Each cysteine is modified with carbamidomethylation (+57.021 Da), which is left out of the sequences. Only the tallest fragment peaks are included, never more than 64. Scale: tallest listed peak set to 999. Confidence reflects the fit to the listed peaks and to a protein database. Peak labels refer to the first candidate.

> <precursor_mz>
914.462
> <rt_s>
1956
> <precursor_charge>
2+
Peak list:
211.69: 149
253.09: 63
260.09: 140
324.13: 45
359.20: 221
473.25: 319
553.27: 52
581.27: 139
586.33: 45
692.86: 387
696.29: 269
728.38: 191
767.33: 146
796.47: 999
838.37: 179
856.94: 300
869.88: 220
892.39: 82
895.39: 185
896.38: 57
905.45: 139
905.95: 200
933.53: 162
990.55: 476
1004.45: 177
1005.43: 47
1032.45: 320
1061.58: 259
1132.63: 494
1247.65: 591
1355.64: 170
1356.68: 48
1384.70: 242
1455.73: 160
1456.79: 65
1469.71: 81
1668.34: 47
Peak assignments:
y3 +PSR	359.20
y4 +N	473.25
y5 +I	586.33
y7 +PL	796.47
y8 +H	933.53
y9 +G	990.55
y10 +A	1061.58
y11 +A	1132.63
y12 +D	1247.65
y13 +H	1384.70
y13^2	692.86
y14^2 +A	728.38
y17^2 +GSI	856.94
b3 +DGS	260.09
b6 +IAH	581.27
b7 +D	696.29
b8 +A	767.33
b9 +A	838.37
b10 +G	895.39
b11 +H	1032.45
b15	1469.71
a6	553.27
a11	1004.45
precursor-18^2	905.45
precursor-17^2	905.95
internal HD	253.09
internal AHD	324.13
Candidate: DGSIAHDAAGHPLINPSR 0.99
Calculated monoisotopic mass: 1826.9024 Da
Cleavages seen: 13 of 17
Source protein: Methionine adenosyltransferase (metK, Q57AA5)
Taxon: Brucella abortus
Residues whose order the peaks leave open: G2-S3, P12-L13, P16-R18

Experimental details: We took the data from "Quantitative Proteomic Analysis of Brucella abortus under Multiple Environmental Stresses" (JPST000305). In terms of species, the sample is from Brucella abortus. The sample: strain: 104-M; material: cells. The proteins were cleaved with trypsin. The experiment used Q Exactive as its mass spectrometer.